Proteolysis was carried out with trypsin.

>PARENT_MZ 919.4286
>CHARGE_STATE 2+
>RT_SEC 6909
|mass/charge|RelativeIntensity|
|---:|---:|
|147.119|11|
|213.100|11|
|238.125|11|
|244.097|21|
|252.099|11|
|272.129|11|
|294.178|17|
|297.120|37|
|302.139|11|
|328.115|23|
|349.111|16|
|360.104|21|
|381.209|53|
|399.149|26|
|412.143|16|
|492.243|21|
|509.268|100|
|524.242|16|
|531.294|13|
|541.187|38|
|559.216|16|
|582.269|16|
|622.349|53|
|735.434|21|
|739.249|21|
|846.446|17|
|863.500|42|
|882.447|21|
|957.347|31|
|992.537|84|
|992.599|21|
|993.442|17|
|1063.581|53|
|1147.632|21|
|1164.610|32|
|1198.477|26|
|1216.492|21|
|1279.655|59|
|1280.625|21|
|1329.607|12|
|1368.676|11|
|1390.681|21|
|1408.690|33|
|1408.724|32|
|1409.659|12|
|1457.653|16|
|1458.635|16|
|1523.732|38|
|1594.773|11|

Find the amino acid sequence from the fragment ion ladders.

Converting the precursor at m/z 919.4286 (2+) to neutral mass gives 1836.843 Da.

Take water plus a proton (19.018) as the start and read the y series from the C-terminus:
y2 294.178: +275.160 = tentatively F + K, order unknown
y3 381.209: +87.031 = S
y4 509.268: +128.059 = Q
y5 622.349: +113.081 = L/I
y6 735.434: +113.085 = L/I
y7 863.500: +128.066 = Q
y8 992.537: +129.037 = E
y9 1063.581: +71.044 = A
y10 1164.610: +101.029 = T
y11 1279.655: +115.045 = D
y12 1408.690: +129.035 = E
y13 1523.732: +115.042 = D
y14 1594.773: +71.041 = A
Subtracting the last y ion from MH+: 243.08 = tentatively D + Q, or E + N, order unknown

b ladder, starting at 1.007 for a proton, read from the N-terminus:
b2 244.097: +243.090 = tentatively D + Q, or E + N, or G + W, order unknown
b ion 1216.492: +972.395 = a gap of unknown composition
b ion 1457.653: +241.161 = tentatively K + L/I, or L/I + Q, order unknown
Whole peptide (MH+, less water) minus the last b ion: 362.19 = a gap of unknown composition

These singly charged ions give only part of the sequence: <gap 243.090>ADEDTAEQLLQS<gap 275.160>. Read L as L or I.

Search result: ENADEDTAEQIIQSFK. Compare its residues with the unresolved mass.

- EN: calculated 243.086, observed 243.090
- FK: calculated 275.163, observed 275.160
The whole peptide comes to 1836.838 Da, against 1836.843 measured.

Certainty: secure
Ion assignments: b2 (244.097), y2 (294.178), b3-H2O (297.120), int(DED) (360.104), y3 (381.209), b4-H2O (412.143), y4-NH3 (492.243), y4 (509.268), b5-H2O (541.187), y5 (622.349), y6 (735.434), y7 (863.500), b9-H2O (957.347), y8 (992.537), y9 (1063.581), y10 (1164.610), b11-H2O (1198.477), b11 (1216.492), y11 (1279.655), y12-H2O (1390.681), y12 (1408.690), b13 (1457.653), y13 (1523.732), y14 (1594.773)